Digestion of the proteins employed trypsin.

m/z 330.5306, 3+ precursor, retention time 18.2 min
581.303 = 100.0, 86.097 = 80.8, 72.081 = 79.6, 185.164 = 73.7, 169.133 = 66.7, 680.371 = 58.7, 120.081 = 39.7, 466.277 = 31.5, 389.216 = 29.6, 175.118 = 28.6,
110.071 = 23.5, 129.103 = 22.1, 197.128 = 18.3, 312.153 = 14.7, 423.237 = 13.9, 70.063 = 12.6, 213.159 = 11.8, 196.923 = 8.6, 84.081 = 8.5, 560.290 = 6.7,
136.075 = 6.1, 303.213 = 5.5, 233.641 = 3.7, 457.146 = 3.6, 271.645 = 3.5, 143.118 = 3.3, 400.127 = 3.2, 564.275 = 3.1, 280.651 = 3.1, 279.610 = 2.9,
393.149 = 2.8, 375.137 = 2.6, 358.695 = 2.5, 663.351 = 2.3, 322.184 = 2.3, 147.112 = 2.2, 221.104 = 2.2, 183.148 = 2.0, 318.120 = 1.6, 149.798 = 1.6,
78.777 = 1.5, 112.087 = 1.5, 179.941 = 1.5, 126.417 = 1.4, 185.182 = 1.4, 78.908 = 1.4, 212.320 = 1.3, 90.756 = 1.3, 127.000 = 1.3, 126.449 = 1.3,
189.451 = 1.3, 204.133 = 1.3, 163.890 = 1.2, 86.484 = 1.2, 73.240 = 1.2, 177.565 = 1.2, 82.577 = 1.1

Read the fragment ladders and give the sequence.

Precursor m/z 330.5306 at 3+ works out to 988.570 Da neutral mass.

We read the y series from the C-terminus, starting from water plus a proton (19.018):
y1 175.118: +156.100 = R
y2 303.213: +128.095 = K
y3 466.277: +163.064 = Y
y4 581.303: +115.026 = D
y5 680.371: +99.068 = V
From the last y ion to the whole peptide (MH+): 309.21 = an open gap

Sequence with mass gaps: [309.21]VDYKR.

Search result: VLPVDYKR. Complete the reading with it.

Gap 309.21 -> VLP (309.205)
Whole peptide: calculated 988.571 Da, measured 988.570.

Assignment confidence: very high, 99%
Ion assignments:
175.118 y1
303.213 y2
466.277 y3
233.641 y3++
581.303 y4
680.371 y5
389.216 y6++
213.159 b2
564.275 y4-NH3
663.351 y5-NH3
185.164 a2
169.133 int(PV-CO)
197.128 int(PV)
312.153 int(PVD)
72.081 Imm-V
84.081 Imm-K-NH3
86.097 Imm-L/I
112.087 Imm-R-NH3
136.075 Imm-Y
Probable co-eluting peptide: HM[+15.9949]DGFGVHTFR, charge 4, m/z 330.65; its peaks: y2 322.184, b3 400.127, y3 423.237, b4 457.146, y4 560.290